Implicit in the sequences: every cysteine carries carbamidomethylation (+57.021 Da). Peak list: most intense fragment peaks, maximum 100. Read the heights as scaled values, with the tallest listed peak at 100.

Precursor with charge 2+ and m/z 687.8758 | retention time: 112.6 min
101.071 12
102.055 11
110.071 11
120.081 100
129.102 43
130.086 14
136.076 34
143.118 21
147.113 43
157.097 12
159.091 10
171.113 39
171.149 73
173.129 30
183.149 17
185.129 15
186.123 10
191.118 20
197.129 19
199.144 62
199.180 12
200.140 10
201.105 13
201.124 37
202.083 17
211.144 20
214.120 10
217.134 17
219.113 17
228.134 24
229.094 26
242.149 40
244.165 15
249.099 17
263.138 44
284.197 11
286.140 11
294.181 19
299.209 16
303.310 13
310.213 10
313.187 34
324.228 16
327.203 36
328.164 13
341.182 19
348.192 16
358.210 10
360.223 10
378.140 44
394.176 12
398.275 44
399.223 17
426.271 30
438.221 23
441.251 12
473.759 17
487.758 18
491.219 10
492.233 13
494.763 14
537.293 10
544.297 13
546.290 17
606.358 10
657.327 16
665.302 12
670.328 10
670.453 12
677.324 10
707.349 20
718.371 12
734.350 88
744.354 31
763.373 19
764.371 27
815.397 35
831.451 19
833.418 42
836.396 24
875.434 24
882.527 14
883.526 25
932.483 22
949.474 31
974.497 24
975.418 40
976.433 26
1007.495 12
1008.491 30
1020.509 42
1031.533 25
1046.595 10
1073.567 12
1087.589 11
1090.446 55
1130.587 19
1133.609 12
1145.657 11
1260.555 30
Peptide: AGLLALEYWNPK
P(correct): 99%
Mods: none | Error: +2.0 ppm | Matched intensity: 21% | Bonds covered: 9 of 11 | Neutral mass: 1373.737 Da | Order not fixed by the main ion series: A1-L3
Ions assigned:
  398.28 a5
  147.11 y1
  129.10 y1-18
  1020.51 y8
  242.15 b3
  136.08 Y immonium
  949.47 y7
  426.27 b5
  836.40 y6
  707.35 y5
  341.18 y3-17
  831.45 b8
  244.17 y2
  130.09 y1-17
  544.30 y4
  1133.61 y9
  101.07 a2
  102.06 E immonium
  159.09 W immonium
  358.21 y3

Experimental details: Digested with trypsin. Dissociation method: HCD.